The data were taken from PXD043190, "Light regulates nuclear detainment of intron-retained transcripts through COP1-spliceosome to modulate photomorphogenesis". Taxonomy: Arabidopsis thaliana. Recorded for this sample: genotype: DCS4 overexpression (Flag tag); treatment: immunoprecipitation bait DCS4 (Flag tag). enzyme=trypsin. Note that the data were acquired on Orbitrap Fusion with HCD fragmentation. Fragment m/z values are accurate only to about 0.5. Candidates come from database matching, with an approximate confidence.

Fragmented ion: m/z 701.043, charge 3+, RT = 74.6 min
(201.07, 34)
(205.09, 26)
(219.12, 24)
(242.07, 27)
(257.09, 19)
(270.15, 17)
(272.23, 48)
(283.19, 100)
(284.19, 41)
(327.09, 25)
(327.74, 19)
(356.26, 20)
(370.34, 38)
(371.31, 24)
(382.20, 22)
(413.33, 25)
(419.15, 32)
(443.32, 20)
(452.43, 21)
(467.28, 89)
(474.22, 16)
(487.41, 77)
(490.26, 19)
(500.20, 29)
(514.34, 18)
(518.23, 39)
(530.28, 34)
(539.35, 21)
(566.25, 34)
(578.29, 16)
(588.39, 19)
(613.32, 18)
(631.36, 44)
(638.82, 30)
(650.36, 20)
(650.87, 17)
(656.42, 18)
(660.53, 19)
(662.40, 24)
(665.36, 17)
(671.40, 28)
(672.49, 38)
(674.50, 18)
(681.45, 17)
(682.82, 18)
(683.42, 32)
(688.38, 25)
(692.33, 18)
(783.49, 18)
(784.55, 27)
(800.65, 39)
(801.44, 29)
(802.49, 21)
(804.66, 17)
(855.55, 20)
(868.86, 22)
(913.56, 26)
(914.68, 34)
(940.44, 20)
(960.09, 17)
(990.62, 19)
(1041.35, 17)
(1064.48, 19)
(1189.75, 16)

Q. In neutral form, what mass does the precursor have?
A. From (m/z − 1.00728) × 3 we get 2100.107 Da.

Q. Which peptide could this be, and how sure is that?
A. TAVFVLSTLQQIEPSPGQVS
Confidence in the match: confident

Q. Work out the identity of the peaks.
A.
- 205.09: y_2
- 272.23: b_3
- 419.15: b_4
- 487.41: y_5
- 518.23: b_5
- 631.36: b_6
- 671.40: y_7
- 783.49: y_8-NH3 or y_15-H2O++
- 800.65: y_8
- 913.56: y_9
- 914.68: b_9-H2O